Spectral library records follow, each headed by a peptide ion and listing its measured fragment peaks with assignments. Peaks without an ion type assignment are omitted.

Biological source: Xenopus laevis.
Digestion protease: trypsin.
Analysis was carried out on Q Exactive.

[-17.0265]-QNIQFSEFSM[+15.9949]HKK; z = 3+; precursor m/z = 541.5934
120.081: 100 = imm(F)
129.102: 35 = y1-H2O
130.086: 12 = y1-NH3
147.112: 21 = y1
226.083: 22 = b2
311.170: 39 = a3
339.167: 35 = b3
505.239: 33 = y8++
546.776: 19 = y9-CH4SO++
578.776: 60 = y9++
634.293: 77 = y10-NH3++
642.807: 17 = y10++
646.336: 18 = y5
1009.480: 13 = y8
Match confidence: very strong

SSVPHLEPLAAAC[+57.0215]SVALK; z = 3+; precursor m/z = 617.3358
129.102: 20 = y1-H2O
143.081: 31 = int. AA
147.113: 29 = y1
175.071: 19 = b2
183.149: 19 = int. PL-CO
211.146: 16 = int. PL
235.118: 24 = int. PH
256.130: 26 = b3-H2O
331.234: 29 = y3
339.185: 19 = y6++
374.706: 16 = y7++
424.219: 36 = b8++
477.245: 38 = int. PHLE
517.337: 35 = y5
574.300: 43 = int. PHLEP
677.367: 100 = y6
687.383: 17 = int. PHLEPL
748.402: 89 = y7
750.379: 65 = b7
819.440: 84 = y8
847.428: 18 = b8
890.478: 71 = y9
960.515: 40 = b9
1031.560: 27 = b10
Match confidence: very strong

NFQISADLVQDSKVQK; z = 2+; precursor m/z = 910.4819
129.102: 6 = y1-H2O
147.113: 8 = y1
214.155: 9 = int. QI-CO
228.134: 7 = int. VQ
234.124: 38 = a2
242.150: 11 = int. QI
258.144: 9 = y2-NH3
262.119: 30 = b2
275.171: 10 = y2
276.134: 10 = int. FQ
373.150: 13 = b3-NH3
374.240: 10 = y3
390.177: 100 = b3
503.262: 19 = b4
589.367: 21 = y5
704.393: 13 = y6
771.417: 14 = y14-NH3++
776.354: 5 = b7
779.927: 9 = y14++
815.428: 8 = y7-NH3
832.452: 23 = y7
931.521: 20 = y8
1044.600: 17 = y9
1159.630: 22 = y10
1230.670: 21 = y11
1317.700: 75 = y12
1430.790: 35 = y13
1541.830: 5 = y14-NH3
1558.850: 5 = y14
Match confidence: very strong

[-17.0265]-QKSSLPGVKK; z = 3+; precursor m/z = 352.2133
74.061: 3 = y1++
86.097: 100 = imm(L/I)
129.102: 66 = y1-H2O
147.113: 15 = y1
155.082: 9 = b3-H2O++
222.124: 5 = b2-H2O
228.171: 3 = int. VK
240.134: 19 = b2
254.150: 17 = int. PGV
257.198: 3 = y2-H2O
264.679: 57 = y5++
275.208: 12 = y2
309.156: 8 = b3-H2O
327.166: 7 = b3
382.244: 7 = int. PGVK
396.187: 14 = b4-H2O
414.198: 40 = b4
431.298: 30 = y4
528.350: 43 = y5
Match confidence: very strong